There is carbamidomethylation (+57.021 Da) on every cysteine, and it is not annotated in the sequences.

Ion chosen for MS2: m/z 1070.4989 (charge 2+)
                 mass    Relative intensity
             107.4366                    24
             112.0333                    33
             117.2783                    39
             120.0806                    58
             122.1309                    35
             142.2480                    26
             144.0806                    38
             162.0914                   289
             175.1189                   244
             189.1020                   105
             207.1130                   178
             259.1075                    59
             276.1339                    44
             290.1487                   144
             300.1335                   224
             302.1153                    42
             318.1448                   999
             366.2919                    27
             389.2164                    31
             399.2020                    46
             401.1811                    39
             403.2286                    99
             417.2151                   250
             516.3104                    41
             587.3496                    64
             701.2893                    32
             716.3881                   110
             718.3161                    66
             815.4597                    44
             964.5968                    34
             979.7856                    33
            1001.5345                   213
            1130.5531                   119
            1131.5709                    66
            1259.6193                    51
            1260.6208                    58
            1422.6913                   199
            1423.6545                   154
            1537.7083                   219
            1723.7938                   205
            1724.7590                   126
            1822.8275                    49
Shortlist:
1. [+42.0106]-FQVWDYEEGEVEALLDR [moderate, 65%]
Measured neutral mass: 2138.983 Da
Assignments:
y1: 175.12
y2: 290.15
y3: 403.23
y4: 516.31
y5: 587.35
y6: 716.39
y7: 815.46
y9: 1001.53
y10: 1130.55
y11: 1259.62
y12: 1422.69
y13: 1537.71
y14: 1723.79
y15: 1822.83
b2: 318.14
b3: 417.22
b5: 718.32
b2-H2O: 300.13
b3-H2O: 399.20
b5-NH3: 701.29
a1: 162.09
a3: 389.22
internal WD: 302.12
internal VWD: 401.18
immonium F: 120.08
y11 isotope: 1260.62

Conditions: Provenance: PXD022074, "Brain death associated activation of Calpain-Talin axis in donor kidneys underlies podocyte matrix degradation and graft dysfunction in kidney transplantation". Organism(s): Homo sapiens. Experimental condition: run type: fraction series; material: kidney cortex biopsy, pooled; fraction: gel slice 21. Digestion was done with trypsin. Measured on Q Exactive HF.